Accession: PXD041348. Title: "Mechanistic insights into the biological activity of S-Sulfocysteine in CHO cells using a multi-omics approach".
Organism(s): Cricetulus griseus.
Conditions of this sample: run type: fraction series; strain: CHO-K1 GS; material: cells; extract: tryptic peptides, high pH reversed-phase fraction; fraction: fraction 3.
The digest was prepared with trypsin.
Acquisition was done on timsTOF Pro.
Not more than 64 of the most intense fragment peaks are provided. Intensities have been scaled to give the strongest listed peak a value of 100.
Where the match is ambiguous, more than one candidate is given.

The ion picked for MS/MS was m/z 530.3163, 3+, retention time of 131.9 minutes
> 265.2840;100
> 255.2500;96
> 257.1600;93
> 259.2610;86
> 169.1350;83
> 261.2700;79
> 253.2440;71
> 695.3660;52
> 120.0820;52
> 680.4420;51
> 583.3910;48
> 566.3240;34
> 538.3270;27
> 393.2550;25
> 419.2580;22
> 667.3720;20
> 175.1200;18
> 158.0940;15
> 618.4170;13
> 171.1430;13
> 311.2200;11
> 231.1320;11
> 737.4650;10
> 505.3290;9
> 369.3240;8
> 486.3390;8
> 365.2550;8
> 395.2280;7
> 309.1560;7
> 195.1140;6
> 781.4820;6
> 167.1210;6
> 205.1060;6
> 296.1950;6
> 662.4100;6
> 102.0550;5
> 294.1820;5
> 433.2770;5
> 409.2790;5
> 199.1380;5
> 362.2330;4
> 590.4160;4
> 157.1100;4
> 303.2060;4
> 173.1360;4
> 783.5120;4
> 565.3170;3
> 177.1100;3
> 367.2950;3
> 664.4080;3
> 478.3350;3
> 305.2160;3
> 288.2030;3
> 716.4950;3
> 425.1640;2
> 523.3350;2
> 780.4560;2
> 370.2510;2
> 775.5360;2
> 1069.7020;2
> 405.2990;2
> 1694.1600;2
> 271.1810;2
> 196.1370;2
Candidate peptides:
* [TMTpro]-GGFEITPPVVLR (confidence 0.99)
PTMs: a TMTpro tag on the N-terminus | Mass error: -2.4 ppm | Matched intensity: 33% | Cleavages seen: 10 of 11 | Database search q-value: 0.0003 | Termini: one end was not made by the enzyme | Order not fixed by the main ion series: none
Labelled peaks: {"y1": 175.1200, "y2": 288.2030, "y4": 486.3390, "y5": 583.3910, "y6": 680.4420, "y7": 781.4820, "b1": 362.2330, "b2": 419.2580, "b3": 566.3240, "b4": 695.3660, "y1-NH3": 158.0940, "y2-NH3": 271.1810, "a3": 538.3270, "a4": 667.3720, "internal PPV": 294.1820, "internal PVV": 296.1950, "internal TPPV": 395.2280, "internal PVVL": 409.2790, "immonium E": 102.0550, "immonium F": 120.0820, "cleaved tag": 305.2160}